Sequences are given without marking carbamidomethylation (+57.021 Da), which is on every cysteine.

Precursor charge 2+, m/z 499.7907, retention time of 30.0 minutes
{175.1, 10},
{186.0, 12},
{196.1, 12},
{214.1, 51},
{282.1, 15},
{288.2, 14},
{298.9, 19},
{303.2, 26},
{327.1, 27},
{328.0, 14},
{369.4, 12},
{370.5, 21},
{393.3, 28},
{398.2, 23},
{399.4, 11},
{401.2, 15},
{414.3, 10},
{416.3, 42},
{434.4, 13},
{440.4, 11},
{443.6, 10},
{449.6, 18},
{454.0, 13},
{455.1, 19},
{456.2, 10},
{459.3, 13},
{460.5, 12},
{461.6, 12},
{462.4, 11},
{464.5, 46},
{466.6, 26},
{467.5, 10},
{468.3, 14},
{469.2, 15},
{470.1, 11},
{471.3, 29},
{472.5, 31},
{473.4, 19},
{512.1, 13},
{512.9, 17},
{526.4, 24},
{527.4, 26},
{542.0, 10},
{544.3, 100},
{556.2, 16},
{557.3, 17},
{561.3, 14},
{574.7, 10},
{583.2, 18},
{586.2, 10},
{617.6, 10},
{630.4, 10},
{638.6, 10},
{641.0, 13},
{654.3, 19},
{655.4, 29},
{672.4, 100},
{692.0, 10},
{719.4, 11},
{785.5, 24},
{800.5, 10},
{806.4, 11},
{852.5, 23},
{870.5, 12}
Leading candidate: [Formyl]-GQLQQLRK (confidence 90%)
Mods: formylation on the N-terminus
Elemental formula: C42H75N15O13
Calculated monoisotopic mass: 997.5669 Da
Precursor error: -0.0 ppm
Matched intensity: 39%
Backbone bonds with an ion: 6 of 7
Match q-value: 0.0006
Order not fixed by the main ion series: G1-Q2
Annotation: 186.0 = a2+, 196.1 = b2-H2O+, 214.1 = b2+, 303.2 = y2+, 327.1 = b3+, 393.3 = y6++, 416.3 = y3+, 544.3 = y4+, 583.2 = b5+, 655.4 = y5-NH3+, 672.4 = y5+, 785.5 = y6+, 852.5 = b7+

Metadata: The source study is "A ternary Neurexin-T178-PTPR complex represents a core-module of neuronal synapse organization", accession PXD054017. Species in the dataset: Mus musculus and Rattus norvegicus. The sample: material: brain membrane fraction; treatment: affinity purification with anti-RTN4R; method: Orbitrap Elite, CID top10. Protein cleavage by trypsin. MS2 resolution: low (0.5 m/z tolerance).